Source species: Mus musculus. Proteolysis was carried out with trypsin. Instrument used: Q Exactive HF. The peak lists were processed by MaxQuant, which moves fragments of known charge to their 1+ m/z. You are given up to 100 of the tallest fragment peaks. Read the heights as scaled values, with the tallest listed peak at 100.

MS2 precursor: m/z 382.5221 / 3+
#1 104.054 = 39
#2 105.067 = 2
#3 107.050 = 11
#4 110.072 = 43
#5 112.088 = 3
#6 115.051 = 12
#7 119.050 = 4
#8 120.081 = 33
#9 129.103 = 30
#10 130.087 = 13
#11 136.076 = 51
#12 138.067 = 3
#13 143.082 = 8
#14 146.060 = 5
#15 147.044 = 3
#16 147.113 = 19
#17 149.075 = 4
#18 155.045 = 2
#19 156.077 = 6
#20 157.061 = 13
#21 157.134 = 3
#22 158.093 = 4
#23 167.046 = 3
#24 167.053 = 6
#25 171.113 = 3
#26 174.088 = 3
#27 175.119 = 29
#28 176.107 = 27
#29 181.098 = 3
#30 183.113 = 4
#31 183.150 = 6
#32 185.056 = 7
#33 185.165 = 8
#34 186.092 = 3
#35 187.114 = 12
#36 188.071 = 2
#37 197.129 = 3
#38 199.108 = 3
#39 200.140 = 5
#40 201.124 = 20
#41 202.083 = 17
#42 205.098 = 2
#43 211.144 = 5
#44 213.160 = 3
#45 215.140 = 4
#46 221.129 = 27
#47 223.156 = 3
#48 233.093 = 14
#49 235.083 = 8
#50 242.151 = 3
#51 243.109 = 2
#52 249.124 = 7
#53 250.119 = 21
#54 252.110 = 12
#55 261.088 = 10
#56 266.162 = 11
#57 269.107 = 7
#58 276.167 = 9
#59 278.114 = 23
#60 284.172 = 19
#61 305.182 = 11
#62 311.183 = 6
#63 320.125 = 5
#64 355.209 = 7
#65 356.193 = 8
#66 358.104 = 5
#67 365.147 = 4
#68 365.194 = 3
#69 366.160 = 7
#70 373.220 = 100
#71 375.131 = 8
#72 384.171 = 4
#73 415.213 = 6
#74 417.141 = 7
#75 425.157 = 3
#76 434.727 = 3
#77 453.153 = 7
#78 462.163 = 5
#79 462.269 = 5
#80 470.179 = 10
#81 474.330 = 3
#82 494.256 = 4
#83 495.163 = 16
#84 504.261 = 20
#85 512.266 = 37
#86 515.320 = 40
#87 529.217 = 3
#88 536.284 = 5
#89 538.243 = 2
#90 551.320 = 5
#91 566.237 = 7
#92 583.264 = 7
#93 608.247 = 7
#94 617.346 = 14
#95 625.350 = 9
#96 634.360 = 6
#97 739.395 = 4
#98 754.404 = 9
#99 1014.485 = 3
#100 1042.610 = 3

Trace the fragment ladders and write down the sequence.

Precursor m/z = 382.5221, charge = 3+, neutral mass = 1144.544 Da.

With water plus a proton (19.018) as the starting point, the y ladder from the C-terminus reads:
y1 175.119: +156.101 = R
y2 276.167: +101.048 = T
y3 373.220: +97.053 = P
y4 504.261: +131.041 = M
y5 617.346: +113.085 = L/I
y6 754.404: +137.058 = H
MH+ - last y ion: 391.15 = a stretch that the mass alone does not identify

b fragments, read from the N-terminus, starting with one proton (1.007):
b2 278.114: +277.107 = perhaps N + Y (order unknown)
b4 529.217: +251.103 = perhaps H + N (order unknown)

b 278.114 plus y 754.404 differs from the neutral mass plus two protons by 114.04 = N

These singly charged ions give only part of the sequence: [gap 277.107]NHLMPTR. Any L could be I.

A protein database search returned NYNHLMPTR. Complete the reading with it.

The gap of 277.107 is NY, calculated 277.106.
Peptide mass: 1144.545 Da (calculated).

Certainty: firm, 99%
Annotated peaks: 104.054 M immonium, 110.072 H immonium, 112.088 R-NH3 immonium, 136.076 Y immonium, 158.093 y1-NH3, 175.119 y1, 187.114 y3++, 250.119 a2, 261.088 b2-NH3, 276.167 y2, 278.114 b2, 355.209 y3-H2O, 356.193 y3-NH3, 365.194 NHL internal, 373.220 y3, 375.131 b3-NH3, 434.727 y7++, 504.261 y4, 529.217 b4, 617.346 y5, 754.404 y6, 1014.485 y8-NH3